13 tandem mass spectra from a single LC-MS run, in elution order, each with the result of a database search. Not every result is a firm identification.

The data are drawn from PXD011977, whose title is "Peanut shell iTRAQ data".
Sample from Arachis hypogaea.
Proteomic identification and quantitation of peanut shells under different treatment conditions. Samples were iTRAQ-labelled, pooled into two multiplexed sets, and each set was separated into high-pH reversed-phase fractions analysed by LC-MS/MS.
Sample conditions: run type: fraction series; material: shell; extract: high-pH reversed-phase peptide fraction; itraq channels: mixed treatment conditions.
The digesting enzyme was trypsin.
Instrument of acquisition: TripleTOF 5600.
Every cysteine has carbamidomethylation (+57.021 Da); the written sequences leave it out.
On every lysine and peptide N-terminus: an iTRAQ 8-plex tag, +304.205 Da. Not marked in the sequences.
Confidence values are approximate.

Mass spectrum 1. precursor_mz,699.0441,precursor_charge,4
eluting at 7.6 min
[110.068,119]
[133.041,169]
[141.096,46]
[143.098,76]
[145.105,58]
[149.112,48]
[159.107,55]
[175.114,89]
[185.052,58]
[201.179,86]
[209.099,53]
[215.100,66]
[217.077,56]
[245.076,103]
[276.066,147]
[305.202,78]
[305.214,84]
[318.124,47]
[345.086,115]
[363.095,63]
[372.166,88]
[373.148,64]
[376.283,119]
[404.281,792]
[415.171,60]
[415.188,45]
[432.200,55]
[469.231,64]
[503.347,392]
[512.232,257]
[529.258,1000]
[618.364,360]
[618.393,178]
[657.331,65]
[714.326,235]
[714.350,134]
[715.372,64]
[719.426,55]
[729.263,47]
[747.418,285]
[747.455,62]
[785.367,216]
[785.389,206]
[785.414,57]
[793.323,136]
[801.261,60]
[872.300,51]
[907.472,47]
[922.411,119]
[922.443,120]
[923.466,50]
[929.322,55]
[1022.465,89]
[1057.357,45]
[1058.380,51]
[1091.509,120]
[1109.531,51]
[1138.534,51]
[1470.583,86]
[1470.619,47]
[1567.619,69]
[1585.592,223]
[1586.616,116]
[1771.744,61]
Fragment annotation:
529.258	y(4)
404.281	b(1)
503.347	b(2)
747.418	b(4)
512.232	y(4)-NH3
714.326	y(6)
1585.592	y(14)
785.367	y(7)
276.066	int. CD
793.323	y(14)^2+
922.443	y(8)
1091.509	b(7)-H2O
110.068	H immonium
376.283	a(1)
345.086	int. CDS-H2O
245.076	int. DE
1022.465	b(6)
1470.583	y(13)
305.214	intact tag
1567.619	y(14)-H2O
215.100	int. VD
363.095	int. CDS
1771.744	y(16)
415.171	y(3)-NH3
719.426	a(4)
432.200	y(3)
1109.531	b(7)
318.124	y(2)-NH3
Proposed sequence: VVDECDSVN[+0.9840]GCDSEHAGQPPCR
Confidence in the match: 95%
Elemental formula: C103[13C]7H173N34[15N]O44S3
Calculated mass: 2792.1743 Da
Explained intensity: 63%

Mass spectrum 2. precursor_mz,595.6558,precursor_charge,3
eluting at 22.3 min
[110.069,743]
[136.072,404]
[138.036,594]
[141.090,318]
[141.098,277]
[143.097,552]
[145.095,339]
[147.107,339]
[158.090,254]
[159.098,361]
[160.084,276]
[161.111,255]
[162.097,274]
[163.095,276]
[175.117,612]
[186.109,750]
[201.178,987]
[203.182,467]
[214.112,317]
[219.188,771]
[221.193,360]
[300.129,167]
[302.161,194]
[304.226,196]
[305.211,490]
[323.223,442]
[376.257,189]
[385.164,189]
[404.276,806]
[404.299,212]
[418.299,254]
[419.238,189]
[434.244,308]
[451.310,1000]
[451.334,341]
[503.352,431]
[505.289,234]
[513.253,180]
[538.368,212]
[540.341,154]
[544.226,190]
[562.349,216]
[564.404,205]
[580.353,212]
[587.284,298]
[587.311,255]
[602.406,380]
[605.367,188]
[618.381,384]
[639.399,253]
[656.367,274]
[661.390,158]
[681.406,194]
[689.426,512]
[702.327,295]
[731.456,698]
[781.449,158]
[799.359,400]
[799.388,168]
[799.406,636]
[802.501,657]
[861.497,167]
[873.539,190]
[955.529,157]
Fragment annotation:
404.276	b(1)
731.456	b(4)
802.501	b(5)
175.117	y(1)
305.211	intact tag
503.352	b(2)
799.359	y(8)
602.406	b(3)
587.284	y(6)
702.327	y(7)
158.090	y(1)-NH3
873.539	b(6)
Proposed sequence: VVVEAALPN[+0.9840]GNSGPR
Confidence in the match: 95%
Elemental formula: C70[13C]7H129N22[15N]O25
Calculated mass: 1783.9735 Da
Explained intensity: 24%

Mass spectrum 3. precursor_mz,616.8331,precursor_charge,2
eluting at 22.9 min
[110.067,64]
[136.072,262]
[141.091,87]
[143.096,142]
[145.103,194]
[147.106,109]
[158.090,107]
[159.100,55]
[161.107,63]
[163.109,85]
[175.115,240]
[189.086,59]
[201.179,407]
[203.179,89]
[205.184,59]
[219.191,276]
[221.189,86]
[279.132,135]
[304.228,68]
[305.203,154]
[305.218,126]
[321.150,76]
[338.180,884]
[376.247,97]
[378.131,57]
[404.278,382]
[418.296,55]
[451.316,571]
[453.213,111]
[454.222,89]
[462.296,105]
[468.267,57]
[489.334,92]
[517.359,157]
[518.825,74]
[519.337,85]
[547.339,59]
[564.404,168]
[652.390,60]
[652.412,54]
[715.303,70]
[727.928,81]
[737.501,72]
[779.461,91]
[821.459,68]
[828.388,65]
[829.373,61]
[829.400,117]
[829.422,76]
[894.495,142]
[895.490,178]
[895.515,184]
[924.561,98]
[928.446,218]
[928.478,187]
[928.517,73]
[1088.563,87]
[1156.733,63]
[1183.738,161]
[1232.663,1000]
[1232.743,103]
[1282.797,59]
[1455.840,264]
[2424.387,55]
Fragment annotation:
338.180	y(2)
404.278	b(1)
517.359	b(2)
894.495	b(5)
453.213	y(3)
158.090	y(1)-NH3
779.461	b(4)
321.150	y(2)-NH3
715.303	y(5)
828.388	y(6)
378.131	int. FDD
Proposed sequence: VIFDDYR selected as M+1
Confidence in the match: 85%
Elemental formula: C50[13C]7H86N13[15N]O16
Calculated mass: 1230.6551 Da
Explained intensity: 22%

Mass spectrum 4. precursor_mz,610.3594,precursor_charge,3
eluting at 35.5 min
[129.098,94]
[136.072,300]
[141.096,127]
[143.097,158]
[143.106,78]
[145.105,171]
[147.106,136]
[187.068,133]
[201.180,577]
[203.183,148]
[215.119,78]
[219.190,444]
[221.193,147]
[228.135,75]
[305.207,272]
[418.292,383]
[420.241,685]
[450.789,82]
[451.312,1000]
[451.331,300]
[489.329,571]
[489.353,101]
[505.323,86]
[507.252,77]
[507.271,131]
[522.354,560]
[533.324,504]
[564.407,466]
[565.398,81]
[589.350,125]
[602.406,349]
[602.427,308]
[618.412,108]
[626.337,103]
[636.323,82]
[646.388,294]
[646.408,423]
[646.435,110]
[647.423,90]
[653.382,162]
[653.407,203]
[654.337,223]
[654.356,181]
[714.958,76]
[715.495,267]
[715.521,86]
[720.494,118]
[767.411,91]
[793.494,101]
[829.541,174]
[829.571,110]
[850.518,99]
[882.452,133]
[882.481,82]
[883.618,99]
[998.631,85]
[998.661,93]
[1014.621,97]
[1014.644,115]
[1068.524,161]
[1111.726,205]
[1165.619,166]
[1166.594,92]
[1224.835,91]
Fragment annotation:
420.241	b(1)
533.324	b(2)
564.407	y(2)
646.408	b(3)
1165.619	b(8)
720.494	y(4)
618.412	a(3)
505.323	a(2)
Proposed sequence: DLIFGEEGVLK selected as M+1
Confidence in the match: 99%
Elemental formula: C70[13C]14H138N18[15N]2O24
Calculated mass: 1827.0603 Da
Explained intensity: 19%

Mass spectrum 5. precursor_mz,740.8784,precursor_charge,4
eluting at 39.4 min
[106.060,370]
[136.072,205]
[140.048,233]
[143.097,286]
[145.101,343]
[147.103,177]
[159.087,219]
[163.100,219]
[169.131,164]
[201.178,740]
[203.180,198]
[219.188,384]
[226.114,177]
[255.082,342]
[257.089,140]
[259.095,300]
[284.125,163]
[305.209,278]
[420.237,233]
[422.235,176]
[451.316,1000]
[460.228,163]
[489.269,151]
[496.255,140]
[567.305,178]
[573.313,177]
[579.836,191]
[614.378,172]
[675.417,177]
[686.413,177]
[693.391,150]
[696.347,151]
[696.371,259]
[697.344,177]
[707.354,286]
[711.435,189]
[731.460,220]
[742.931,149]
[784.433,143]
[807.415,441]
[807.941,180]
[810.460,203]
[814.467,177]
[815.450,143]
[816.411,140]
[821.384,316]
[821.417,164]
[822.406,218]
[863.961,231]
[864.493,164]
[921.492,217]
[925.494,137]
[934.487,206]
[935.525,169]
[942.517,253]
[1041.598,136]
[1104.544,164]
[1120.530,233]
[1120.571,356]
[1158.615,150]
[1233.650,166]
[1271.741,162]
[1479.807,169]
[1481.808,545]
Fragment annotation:
451.316	y(1)
807.415	y(11)^2+
821.384	b(5)
707.354	b(4)
420.237	b(1)
1120.530	b(8)
863.961	y(12)^2+
934.487	b(6)
711.435	y(3)
614.378	y(2)
1233.650	b(9)
489.269	b(2)-H2O
Proposed sequence: DSAENLGELLMGDRIENSPYK selected as M+1
Confidence in the match: 98%
Elemental formula: C113[13C]14H207N33[15N]2O43S
Calculated mass: 2958.5218 Da
Explained intensity: 24%

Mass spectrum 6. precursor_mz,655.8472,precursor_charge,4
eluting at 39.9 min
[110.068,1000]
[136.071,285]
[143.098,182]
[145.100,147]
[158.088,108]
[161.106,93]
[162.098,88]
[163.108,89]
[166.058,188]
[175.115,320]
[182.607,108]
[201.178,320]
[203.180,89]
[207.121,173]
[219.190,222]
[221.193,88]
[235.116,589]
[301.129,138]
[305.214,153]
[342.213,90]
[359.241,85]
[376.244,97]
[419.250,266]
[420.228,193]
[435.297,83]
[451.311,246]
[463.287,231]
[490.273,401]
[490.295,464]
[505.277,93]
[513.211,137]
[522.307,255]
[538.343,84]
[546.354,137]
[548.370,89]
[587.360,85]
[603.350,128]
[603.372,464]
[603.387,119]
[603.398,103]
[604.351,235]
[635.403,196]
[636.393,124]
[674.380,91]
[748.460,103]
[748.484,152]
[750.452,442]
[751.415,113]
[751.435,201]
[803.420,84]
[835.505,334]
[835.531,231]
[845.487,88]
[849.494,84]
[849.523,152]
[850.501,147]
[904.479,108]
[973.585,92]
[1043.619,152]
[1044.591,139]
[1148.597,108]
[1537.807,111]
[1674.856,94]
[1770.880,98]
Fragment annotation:
490.295	b(2)
603.372	b(3)
750.452	b(4)
835.505	y(7)
175.115	y(1)
419.250	b(1)
522.307	y(4)
305.214	intact tag
1043.619	y(9)
849.523	b(5)
748.460	y(6)
1770.880	y(15)
505.277	y(4)-NH3
342.213	y(3)-NH3
359.241	y(3)
Proposed sequence: NALFVPHYNTN[+0.9840]AHSIIYALR selected as M+1
Confidence in the match: 45%
Competing matches: NALFVPHYN[+0.9840]TNAHSIIYALR selected as M+1, 25%; NALFVPHYN[+0.9840]TN[+0.9840]AHSIIYALR, 10%

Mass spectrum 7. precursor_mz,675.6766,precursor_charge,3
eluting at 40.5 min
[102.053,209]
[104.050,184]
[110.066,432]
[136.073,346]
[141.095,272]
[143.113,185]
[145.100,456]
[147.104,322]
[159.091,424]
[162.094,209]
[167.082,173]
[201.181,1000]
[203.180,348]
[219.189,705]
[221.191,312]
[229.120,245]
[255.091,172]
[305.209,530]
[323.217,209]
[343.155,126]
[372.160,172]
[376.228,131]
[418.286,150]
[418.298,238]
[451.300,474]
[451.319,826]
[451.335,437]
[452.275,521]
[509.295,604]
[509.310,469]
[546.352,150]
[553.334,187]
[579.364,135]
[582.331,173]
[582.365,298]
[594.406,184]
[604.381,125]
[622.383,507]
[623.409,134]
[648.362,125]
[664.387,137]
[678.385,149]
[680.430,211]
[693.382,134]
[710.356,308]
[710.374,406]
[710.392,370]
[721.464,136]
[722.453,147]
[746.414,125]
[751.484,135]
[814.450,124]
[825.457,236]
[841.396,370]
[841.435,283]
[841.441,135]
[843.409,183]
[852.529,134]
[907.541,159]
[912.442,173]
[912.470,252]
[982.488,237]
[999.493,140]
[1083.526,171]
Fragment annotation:
451.319	y(1)
452.275	b(1)
710.374	b(3)
841.396	b(4)
582.365	y(2)
825.457	y(4)
553.334	a(2)
104.050	M immonium
912.442	b(5)
999.493	b(6)
693.382	y(3)-NH3
Proposed sequence: FEEMASTVDQMK selected as M+1
Confidence in the match: 99%
Elemental formula: C73[13C]14H142N20[15N]2O28S2
Calculated mass: 2023.0216 Da
Explained intensity: 20%

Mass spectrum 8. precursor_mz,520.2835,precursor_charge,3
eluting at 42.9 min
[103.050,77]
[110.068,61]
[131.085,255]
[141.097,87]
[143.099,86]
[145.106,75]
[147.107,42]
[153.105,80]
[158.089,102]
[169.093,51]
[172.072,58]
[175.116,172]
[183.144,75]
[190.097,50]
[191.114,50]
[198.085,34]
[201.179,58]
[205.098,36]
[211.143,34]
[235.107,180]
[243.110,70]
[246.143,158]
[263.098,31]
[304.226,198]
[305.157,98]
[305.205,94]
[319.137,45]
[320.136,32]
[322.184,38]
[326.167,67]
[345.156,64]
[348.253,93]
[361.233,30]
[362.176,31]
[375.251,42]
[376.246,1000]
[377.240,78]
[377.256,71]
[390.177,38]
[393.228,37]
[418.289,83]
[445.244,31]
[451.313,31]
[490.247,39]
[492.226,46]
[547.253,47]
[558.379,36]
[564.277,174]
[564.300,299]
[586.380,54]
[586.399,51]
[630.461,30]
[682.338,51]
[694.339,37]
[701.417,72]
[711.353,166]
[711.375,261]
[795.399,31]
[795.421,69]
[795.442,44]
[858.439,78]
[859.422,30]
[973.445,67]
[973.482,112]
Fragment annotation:
376.246	b(1)
564.300	y(5)
175.116	y(1)
711.353	y(6)
158.089	y(1)-NH3
305.157	y(2)-NH3
348.253	a(1)
858.439	y(7)
701.417	b(4)
973.445	y(8)
326.167	int. PLN[+0.9840]
172.072	int. GN
586.380	b(3)
547.253	y(5)-NH3
319.137	int. FGN
490.247	y(4)-NH3
390.177	int. FGNA
322.184	y(2)
393.228	y(3)
694.339	y(6)-NH3
558.379	a(3)
211.143	int. PL
Proposed sequence: APLN[+0.9840]FFGNAFR
Confidence in the match: 90%
Competing matches: APLNFFGNAFR selected as M+1, 5%
Elemental formula: C67[13C]7H107N18[15N]O18
Calculated mass: 1557.8247 Da
Explained intensity: 45%

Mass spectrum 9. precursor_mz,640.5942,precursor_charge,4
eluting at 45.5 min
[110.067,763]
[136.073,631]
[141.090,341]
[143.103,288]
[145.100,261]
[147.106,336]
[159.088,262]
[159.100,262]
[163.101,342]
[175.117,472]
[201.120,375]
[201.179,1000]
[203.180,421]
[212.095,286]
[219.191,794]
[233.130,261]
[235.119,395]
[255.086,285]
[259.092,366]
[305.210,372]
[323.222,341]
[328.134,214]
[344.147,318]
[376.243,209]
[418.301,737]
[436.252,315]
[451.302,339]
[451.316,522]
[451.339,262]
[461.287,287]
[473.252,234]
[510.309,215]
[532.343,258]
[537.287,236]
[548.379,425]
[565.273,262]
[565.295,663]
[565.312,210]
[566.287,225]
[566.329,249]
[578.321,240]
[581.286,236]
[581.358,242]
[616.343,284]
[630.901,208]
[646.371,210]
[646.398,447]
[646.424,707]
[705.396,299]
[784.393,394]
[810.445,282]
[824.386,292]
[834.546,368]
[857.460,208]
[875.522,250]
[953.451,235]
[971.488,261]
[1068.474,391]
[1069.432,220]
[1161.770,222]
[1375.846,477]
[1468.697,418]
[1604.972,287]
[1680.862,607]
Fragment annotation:
565.295	b(2)
451.316	y(1)
1375.846	y(9)
1068.474	b(6)
305.210	intact tag
834.546	y(4)
436.252	b(1)
824.386	b(4)
581.358	y(7)^2+
578.321	y(12)^3+
953.451	b(5)
630.901	y(8)^2+
Proposed sequence: MEMQEDIDVLVDLNRK selected as M+3
Confidence in the match: 99%
Elemental formula: C95[13C]14H186N28[15N]2O35S2
Calculated mass: 2555.3549 Da
Explained intensity: 19%

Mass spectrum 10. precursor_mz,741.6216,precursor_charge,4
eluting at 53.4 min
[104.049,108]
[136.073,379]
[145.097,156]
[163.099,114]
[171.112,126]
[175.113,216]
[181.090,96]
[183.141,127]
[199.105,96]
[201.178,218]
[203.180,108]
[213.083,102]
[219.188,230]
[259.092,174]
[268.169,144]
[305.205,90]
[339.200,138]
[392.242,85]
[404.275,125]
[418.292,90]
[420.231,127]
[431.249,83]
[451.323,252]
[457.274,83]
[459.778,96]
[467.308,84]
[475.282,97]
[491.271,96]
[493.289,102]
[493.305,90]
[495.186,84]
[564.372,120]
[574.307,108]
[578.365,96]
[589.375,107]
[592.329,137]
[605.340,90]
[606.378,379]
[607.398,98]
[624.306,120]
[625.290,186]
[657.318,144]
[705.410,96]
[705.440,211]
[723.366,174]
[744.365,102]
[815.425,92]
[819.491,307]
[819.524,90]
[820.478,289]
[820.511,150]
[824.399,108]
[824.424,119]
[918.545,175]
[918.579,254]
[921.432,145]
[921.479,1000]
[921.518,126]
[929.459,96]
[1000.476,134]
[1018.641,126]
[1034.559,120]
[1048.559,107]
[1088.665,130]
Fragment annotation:
921.479	y(8)
606.378	b(3)
819.491	b(5)
705.440	b(4)
918.545	b(6)
723.366	y(6)
1088.665	b(8)
1034.559	y(9)
824.399	y(7)
493.289	b(2)
475.282	b(2)-H2O
Proposed sequence: TSLVNVVATGGYSEDMIPTVGFNMR selected as M+1
Confidence in the match: 90%
Elemental formula: C122[13C]7H208N33[15N]O41S2
Calculated mass: 2961.4883 Da
Explained intensity: 28%

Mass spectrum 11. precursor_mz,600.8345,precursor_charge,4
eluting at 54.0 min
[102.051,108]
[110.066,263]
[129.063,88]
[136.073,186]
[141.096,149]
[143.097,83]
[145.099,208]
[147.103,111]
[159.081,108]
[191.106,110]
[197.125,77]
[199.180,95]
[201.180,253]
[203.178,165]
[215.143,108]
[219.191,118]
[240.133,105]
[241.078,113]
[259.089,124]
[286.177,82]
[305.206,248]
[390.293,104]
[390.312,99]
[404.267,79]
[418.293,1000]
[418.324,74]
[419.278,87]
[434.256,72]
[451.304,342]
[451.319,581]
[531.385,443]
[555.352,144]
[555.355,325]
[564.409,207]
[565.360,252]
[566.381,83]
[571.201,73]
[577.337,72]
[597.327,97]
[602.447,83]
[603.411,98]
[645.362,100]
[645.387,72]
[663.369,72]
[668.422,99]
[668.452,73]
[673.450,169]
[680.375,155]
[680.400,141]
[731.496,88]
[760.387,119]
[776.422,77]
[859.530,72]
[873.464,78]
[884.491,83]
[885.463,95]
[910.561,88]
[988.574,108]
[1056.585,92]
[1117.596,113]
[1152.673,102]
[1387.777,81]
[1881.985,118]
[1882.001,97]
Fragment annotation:
418.293	b(1)
451.319	y(1)
531.385	b(2)
565.360	y(2)
673.450	b(4)
680.400	y(3)
1117.596	b(8)
988.574	b(7)
1056.585	y(7)
884.491	y(5)
286.177	int. ITA
859.530	b(6)
663.369	y(3)-NH3
Proposed sequence: LLAAGEEEIITAGFDNK selected as M+1
Confidence in the match: 99%
Elemental formula: C93[13C]14H175N25[15N]2O34
Calculated mass: 2398.3205 Da
Explained intensity: 34%

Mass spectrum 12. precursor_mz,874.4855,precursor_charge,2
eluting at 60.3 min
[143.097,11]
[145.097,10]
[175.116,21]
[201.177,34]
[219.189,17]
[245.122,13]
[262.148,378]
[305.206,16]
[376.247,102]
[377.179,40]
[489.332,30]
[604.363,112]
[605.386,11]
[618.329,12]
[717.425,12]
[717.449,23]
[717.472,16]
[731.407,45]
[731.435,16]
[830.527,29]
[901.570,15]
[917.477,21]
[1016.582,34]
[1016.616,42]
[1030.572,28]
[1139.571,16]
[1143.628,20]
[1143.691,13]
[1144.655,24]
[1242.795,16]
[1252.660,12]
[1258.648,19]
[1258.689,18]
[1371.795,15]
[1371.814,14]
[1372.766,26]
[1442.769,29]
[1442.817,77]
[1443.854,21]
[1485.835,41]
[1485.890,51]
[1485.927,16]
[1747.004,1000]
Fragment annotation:
262.148	y(2)
604.363	b(3)
376.247	b(1)
731.407	y(6)
1485.835	b(11)
377.179	y(3)
1016.582	b(7)
489.332	b(2)
830.527	b(5)
1030.572	y(9)
717.449	b(4)
917.477	y(8)
175.116	y(1)
1143.628	y(10)
1258.648	y(11)
901.570	b(6)
245.122	y(2)-NH3
618.329	y(5)
Proposed sequence: ALDILADILQN[+0.9840]SR selected as M+1
Confidence in the match: 90%
Elemental formula: C69[13C]7H131N20[15N]O25
Calculated mass: 1745.9830 Da
Explained intensity: 39%

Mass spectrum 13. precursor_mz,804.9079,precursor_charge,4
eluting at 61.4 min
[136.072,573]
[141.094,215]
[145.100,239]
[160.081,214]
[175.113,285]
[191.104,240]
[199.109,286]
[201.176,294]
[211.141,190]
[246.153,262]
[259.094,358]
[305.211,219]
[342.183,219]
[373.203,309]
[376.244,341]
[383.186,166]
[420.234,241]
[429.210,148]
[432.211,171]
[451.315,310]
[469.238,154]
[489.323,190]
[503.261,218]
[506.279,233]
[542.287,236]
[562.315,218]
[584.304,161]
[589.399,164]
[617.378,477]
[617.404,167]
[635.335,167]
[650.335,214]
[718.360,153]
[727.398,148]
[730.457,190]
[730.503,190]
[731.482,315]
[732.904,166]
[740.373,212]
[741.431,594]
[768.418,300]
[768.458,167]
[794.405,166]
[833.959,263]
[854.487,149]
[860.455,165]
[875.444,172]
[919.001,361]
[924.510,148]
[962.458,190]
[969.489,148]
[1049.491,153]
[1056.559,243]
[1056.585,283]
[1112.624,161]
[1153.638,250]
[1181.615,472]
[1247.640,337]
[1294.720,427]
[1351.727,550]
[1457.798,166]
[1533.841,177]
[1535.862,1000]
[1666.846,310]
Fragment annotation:
1535.862	b(13)
741.431	y(7)-CH4SO
1351.727	b(11)
1181.615	b(9)
1294.720	b(10)
919.001	b(16)^2+
1247.640	y(11)
768.418	b(13)^2+
833.959	b(14)^2+
1153.638	a(9)
506.279	y(4)
305.211	intact tag
732.904	b(12)^2+
Proposed sequence: GETHQGPAVLGIAMVAMAEELGLEM[+15.9949]AIR selected as M+2
Confidence in the match: 25%